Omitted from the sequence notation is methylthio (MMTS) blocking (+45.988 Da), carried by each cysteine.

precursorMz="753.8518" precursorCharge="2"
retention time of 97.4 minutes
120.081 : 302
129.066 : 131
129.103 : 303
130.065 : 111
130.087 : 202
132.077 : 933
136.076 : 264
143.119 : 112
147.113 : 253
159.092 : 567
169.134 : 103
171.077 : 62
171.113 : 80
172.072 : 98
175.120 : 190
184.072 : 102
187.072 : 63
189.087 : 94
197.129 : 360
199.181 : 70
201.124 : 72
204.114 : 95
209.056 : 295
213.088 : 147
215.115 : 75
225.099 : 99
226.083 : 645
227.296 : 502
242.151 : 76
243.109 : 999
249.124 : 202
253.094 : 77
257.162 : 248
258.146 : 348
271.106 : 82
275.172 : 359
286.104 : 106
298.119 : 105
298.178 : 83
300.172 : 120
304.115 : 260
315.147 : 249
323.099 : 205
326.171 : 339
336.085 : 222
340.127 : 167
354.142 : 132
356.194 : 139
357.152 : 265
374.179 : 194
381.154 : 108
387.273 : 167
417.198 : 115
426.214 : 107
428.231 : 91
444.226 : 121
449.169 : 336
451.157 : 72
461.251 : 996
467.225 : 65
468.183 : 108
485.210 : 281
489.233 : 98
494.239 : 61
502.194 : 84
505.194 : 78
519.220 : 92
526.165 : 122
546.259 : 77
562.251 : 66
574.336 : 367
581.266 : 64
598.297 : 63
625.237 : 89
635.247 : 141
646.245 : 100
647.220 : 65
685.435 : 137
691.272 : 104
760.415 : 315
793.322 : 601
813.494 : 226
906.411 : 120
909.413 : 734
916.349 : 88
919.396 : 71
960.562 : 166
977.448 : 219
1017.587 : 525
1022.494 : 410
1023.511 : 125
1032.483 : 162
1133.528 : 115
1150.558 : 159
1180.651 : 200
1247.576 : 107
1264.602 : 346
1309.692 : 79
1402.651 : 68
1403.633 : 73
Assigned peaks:
147.113,y1
275.172,y2
461.251,y3
574.336,y4
760.415,y5
909.413,y6
1022.494,y7
1150.558,y8
1264.602,y9
243.109,b2
357.152,b3
485.210,b4
598.297,b5
129.103,y1-18
130.087,y1-17
257.162,y2-18
258.146,y2-17
444.226,y3-17
1133.528,y8-17
1247.576,y9-17
225.099,b2-18
226.083,b2-17
340.127,b3-17
468.183,b4-17
581.266,b5-17
916.349,b7-17
215.115,a2
242.151,int(QI)
300.172,int(WI)
315.147,int(WQ)
336.085,int(CW)
356.194,int(NQI)
428.231,int(IWQ)
449.169,int(ICW)
505.194,int(NQIC)
562.251,int(ICWI)
635.247,int(CWIW)
159.092,Imm-W
What it could be: {"NQNQICWIWQK": "70%", "NQNQICWLWQK": "25%"}
Mass alone cannot separate the I and L versions.

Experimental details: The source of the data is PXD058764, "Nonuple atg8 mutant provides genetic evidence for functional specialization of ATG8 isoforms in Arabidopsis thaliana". The sample material stems from Arabidopsis thaliana. The sample: strain: Col-0; material: seedlings, 7-day-old; extract: streptavidin pull-down of biotinylated proteins, on-bead trypsin digest. Digested with trypsin. For these measurements the instrument was Orbitrap Exploris 480 and fragmentation was done by HCD.